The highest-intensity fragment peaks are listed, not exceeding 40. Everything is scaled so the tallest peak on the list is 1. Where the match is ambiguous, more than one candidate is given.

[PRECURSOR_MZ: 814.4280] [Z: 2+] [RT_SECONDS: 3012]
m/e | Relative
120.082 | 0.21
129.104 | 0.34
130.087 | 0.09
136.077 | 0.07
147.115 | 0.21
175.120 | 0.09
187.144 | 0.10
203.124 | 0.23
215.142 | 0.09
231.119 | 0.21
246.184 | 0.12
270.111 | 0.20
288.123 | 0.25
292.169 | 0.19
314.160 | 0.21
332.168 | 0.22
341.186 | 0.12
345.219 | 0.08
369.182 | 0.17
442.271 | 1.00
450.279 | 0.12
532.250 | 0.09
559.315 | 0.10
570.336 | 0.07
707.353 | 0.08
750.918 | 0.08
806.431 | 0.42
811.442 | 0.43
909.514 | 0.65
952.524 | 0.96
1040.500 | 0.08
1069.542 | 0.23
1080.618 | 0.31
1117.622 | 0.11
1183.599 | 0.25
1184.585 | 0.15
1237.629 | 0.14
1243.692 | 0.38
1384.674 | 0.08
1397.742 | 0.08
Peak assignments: 129.104 is y1-H2O; 130.087 is y1-NH3; 147.115 is y1; 203.124 is a2; 231.119 is b2; 314.160 is b3-H2O; 332.168 is b3; 345.219 is y3; 442.271 is y4; 570.336 is y5; 909.514 is y8; 1040.500 is b9-H2O; 1069.542 is y9; 1183.599 is y10
Candidate peptides:
  MVTLNC[Carbamidomethyl]PELQPPTK (0.99)
PTMs: carbamidomethylation on C6
Molecular formula: C70H118N18O22S2
Calculated monoisotopic mass: 1626.8109 Da
Precursor error: +18.7 ppm
Explained intensity: 43%
Backbone bonds with an ion: 9 of 13
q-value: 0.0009
Species: Homo sapiens
Termini: one end was not made by the enzyme
Order taken from the database: M1-V2, P7-L9, P12-T13

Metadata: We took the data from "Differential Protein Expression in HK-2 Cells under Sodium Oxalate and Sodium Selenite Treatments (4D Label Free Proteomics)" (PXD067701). Origin (species): Homo sapiens. Sample details: strain: HK-2; material: cells. The digesting enzyme was trypsin. Fragment spectra were generated by HCD and measured on Q Exactive.